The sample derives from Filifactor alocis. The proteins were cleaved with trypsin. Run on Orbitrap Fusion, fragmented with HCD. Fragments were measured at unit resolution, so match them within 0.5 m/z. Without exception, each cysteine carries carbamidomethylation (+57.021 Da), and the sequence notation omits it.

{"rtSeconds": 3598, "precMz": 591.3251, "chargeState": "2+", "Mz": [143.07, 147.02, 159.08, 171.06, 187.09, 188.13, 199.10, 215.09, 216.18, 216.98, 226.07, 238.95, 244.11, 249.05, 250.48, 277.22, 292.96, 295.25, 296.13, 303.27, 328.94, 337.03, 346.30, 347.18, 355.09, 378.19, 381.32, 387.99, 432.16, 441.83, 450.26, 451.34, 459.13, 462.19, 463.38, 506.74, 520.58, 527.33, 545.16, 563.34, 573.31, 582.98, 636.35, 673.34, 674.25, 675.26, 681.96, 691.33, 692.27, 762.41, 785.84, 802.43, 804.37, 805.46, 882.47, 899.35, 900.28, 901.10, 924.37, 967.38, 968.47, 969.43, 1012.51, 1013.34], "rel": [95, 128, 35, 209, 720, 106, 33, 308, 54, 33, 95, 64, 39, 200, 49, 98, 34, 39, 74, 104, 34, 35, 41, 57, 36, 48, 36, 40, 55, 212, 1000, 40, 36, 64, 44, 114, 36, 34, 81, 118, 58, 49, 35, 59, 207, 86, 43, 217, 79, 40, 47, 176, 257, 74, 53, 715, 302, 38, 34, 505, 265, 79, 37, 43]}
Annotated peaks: y1+ +K 147.02; y3+ +LS 347.18; y4+ +D 462.19; y5+ +T 563.34; y6+ +Q 691.33; y6++ 346.30; y7+ +L 804.37; y8+ +Y 967.38; b2+ +TL 215.09; b3+ +Y 378.19; y5-H2O+ 545.16; y6-H2O+ 673.34; y6-NH3+ 674.25; a2+ 187.09; y6-NH3+ 13C 675.26; y6+ 13C 692.27; y7+ 13C 805.46; y8+ 13C 968.47
Hits:
1) TLYLQTDLSK (0.99)
Formula: C53H88N12O18
Mass error: +1.4 ppm
Cleavages seen: 7 of 9
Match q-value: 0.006
Precursor neutral mass: 1180.636 Da
Residues whose order the peaks leave open: T1-L2, L8-S9